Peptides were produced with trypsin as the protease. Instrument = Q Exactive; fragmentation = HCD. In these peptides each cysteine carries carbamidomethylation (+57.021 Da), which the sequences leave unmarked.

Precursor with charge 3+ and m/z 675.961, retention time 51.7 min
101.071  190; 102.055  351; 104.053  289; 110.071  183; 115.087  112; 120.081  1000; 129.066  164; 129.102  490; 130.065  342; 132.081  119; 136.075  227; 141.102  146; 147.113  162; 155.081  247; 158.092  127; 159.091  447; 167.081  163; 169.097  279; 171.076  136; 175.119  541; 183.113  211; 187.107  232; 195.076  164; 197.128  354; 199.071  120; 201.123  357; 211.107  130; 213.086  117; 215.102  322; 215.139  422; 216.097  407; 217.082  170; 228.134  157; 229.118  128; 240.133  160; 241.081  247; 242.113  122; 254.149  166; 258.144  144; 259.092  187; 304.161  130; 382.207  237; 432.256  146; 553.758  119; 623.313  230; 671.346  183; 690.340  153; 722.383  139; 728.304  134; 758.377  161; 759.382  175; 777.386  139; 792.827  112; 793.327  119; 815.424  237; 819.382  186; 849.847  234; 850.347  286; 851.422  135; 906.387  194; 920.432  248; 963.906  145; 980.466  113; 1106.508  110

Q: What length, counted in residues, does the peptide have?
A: Residue count: 16.

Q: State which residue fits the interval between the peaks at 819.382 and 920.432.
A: The match is threonine (T): gap 101.050, residue mass 101.048.

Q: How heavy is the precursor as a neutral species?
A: M = (m/z − 1.00728) × 3 = 2024.861 Da.

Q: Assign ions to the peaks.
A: [(175.119, "y1"), (304.161, "y2"), (432.256, "y3"), (690.340, "y5"), (819.382, "y6"), (920.432, "y7"), (1106.508, "y8"), (553.758, "y8++"), (728.304, "y11++"), (792.827, "y12++"), (849.847, "y13++"), (906.387, "y14++"), (963.906, "y15++"), (215.102, "b2"), (158.092, "y1-NH3"), (187.107, "a2"), (102.055, "imm(E)"), (104.053, "imm(M)"), (159.091, "imm(W)"), (793.327, "y12++ isotope"), (850.347, "y13++ isotope")]

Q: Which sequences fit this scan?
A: VDLNEM(+15.99)SDWTEEEKER
Reliability: 99%